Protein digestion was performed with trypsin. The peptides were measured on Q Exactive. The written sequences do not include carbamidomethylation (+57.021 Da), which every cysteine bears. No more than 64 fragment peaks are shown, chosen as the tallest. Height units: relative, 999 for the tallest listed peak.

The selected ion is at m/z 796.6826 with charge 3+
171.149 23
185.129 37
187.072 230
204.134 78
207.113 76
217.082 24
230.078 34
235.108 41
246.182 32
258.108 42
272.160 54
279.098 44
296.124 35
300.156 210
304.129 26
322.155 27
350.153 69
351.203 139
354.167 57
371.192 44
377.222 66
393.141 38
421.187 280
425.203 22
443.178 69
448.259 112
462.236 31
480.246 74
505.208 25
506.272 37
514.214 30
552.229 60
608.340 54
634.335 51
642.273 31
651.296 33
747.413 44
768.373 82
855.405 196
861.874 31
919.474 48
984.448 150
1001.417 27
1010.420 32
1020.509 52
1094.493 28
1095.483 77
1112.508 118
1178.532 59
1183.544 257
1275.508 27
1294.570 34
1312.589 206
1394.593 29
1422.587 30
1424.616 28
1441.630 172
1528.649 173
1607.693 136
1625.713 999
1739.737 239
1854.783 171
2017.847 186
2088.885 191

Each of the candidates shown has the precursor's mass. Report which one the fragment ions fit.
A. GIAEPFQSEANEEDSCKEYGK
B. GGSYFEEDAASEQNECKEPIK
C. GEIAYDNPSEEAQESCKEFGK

Select C (GEIAYDNPSEEAQESCKEFGK).

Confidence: firm, 99%
Peaks accounted for: 185.129 (IA internal) | 187.072 (b2) | 204.134 (y2) | 207.113 (AY-CO internal) | 217.082 (SE internal) | 230.078 (DN internal) | 235.108 (AY internal) | 258.108 (QE internal) | 272.160 (a3) | 279.098 (YD internal) | 300.156 (b3) | 351.203 (y3) | 371.192 (b4) | 393.141 (YDN internal) | 443.178 (PSEE internal) | 462.236 (y4-H2O) | 480.246 (y4) | 505.208 (ESCK internal) | 514.214 (PSEEA internal) | 608.340 (y5) | 642.273 (PSEEAQ internal) | 768.373 (y6) | 855.405 (y7) | 861.874 (y15-NH3²⁺) | 984.448 (y8) | 1010.420 (b18-H2O²⁺) | 1094.493 (y9-H2O) | 1095.483 (y9-NH3) | 1112.508 (y9) | 1183.544 (y10) | 1294.570 (y11-H2O) | 1312.589 (y11) | 1441.630 (y12) | 1528.649 (y13) | 1607.693 (y14-H2O) | 1625.713 (y14) | 1854.783 (y16) | 2017.847 (y17) | 2088.885 (y18)